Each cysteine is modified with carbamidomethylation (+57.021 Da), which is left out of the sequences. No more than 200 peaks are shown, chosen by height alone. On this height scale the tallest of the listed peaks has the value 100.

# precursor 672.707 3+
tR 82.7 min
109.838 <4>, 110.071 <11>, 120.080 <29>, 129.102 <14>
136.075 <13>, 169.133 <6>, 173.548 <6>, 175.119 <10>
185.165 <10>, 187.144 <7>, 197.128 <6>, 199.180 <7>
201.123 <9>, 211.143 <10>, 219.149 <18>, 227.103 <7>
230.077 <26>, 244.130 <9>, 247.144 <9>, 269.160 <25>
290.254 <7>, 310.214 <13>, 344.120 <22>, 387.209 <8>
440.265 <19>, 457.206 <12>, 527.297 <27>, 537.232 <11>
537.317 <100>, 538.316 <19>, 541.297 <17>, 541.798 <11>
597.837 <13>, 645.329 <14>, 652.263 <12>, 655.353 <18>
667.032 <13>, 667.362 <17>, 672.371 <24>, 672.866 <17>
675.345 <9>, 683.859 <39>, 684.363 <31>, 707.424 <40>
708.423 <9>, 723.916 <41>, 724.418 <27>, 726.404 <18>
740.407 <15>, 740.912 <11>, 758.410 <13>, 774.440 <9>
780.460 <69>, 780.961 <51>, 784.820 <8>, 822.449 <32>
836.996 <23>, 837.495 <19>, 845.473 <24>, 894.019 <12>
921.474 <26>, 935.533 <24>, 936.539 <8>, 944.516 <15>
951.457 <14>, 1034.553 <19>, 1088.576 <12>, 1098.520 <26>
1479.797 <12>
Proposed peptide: DNNLLGK[Trimethyl]FHLDGIPPAPR [strong, 85%]
Molecular formula: C92H146N26O25
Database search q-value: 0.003
From protein: Heat shock protein HSP70 (HSP70, A0A125YXI9)
Location: 454-471
Matched peaks:
y1	175.119
y4	440.265
y5	537.317
y5++	269.160
y7	707.424
y8	822.449
y9	935.533
y13++	723.916
y14++	780.460
y15++	836.996
y16++	894.019
b2	230.077
b3	344.120
b4	457.206
b8	944.516
b9++	541.297
b10++	597.837
b11++	655.353
b12++	683.859
b13	1479.797
b13++	740.407
b12-NH3++	675.345
precursor-NH3+++	667.032
internal IP	211.143
imm(H)	110.071
imm(F)	120.080
y5 M+1	538.316
b9++ M+1	541.798
precursor-NH3+++ M+1	667.362
b12++ M+1	684.363
y7 M+1	708.423
y13++ M+1	724.418
b13++ M+1	740.912
y14++ M+1	780.961
y15++ M+1	837.495
y9 M+1	936.539

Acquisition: Organism(s): Toxoplasma gondii ME49. Conditions of this sample: strain: ME49; extract: in-gel tryptic digest. Digestion was done with trypsin. Acquired on Orbitrap Eclipse.